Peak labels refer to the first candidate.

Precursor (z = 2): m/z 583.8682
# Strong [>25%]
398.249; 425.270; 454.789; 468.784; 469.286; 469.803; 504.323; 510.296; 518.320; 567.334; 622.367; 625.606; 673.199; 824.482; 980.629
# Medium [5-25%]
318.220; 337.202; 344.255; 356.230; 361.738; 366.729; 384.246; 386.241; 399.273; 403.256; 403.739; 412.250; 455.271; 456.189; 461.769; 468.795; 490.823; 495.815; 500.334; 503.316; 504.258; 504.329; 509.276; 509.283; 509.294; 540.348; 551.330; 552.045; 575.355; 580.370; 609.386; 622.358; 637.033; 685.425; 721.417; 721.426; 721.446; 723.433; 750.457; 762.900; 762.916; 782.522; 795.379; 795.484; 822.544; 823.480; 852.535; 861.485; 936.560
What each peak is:
  344.255 y3
  852.535 y8
  980.629 y9
  490.823 y9++
  540.348 y10++
  386.241 b4
  823.480 b8
  412.250 b8++
  936.560 b9
  468.784 b9++
  518.320 b10++
  795.484 a8
  575.355 precursor-NH3++
  469.286 b9++ isotope
Best hit: SVKAKTAHIVL
Confidence in the match: 0.99
Theoretical neutral mass: 1165.7183 Da
Precursor mass error: +3.0 ppm
Matched intensity: 26%
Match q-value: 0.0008
Species: Mus musculus
Precursor neutral mass: 1165.722 Da

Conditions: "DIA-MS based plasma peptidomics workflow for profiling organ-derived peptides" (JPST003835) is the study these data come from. The sample was prepared from Mus musculus. Take into account that no protease digestion was applied to these peptides. Data acquired on timsTOF HT.